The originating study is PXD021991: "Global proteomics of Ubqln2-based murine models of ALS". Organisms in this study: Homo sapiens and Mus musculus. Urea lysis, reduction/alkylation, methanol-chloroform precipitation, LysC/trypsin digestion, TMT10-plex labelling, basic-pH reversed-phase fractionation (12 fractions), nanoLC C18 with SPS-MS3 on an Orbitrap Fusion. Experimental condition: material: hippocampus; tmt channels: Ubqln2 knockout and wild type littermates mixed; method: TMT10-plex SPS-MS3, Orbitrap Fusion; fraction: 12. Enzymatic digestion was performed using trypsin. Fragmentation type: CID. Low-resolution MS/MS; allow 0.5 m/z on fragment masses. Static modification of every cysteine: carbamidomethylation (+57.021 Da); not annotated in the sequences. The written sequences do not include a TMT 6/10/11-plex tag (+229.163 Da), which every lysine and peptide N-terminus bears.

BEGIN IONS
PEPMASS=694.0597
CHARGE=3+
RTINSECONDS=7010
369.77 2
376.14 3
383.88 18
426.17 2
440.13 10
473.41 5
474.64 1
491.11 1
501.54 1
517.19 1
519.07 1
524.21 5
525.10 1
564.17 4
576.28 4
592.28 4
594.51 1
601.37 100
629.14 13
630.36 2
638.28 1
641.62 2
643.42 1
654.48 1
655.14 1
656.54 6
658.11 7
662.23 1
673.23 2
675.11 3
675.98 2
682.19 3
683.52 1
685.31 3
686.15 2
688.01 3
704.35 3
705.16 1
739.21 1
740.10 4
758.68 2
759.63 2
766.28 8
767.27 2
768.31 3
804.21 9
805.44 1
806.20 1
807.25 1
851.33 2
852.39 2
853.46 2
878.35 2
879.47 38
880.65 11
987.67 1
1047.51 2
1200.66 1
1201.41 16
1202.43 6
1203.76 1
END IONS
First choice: SLAQHIPGPGSIEGMK, 99%
Mods: only the fixed ones; Elemental formula: C86[13C]8H156N22[15N]2O26S; Calculated monoisotopic mass: 2079.1552 Da; Mass error: +1.0 ppm; Intensity explained: 68%; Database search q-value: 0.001; Order taken from the database: S1-H5, P7-G8, P9-E13, G14-M15
Ion assignments:
376.14 y1
383.88 b5^2
440.13 b6^2
524.21 y8^2
564.17 y3
592.28 y10-H2O^2
601.37 y10^2
685.31 b12-H2O^2
688.01 p-H2O^3
766.28 b5
767.27 b5 iso1
879.47 b6
880.65 b6 iso1
1201.41 y10
1202.43 y10 iso1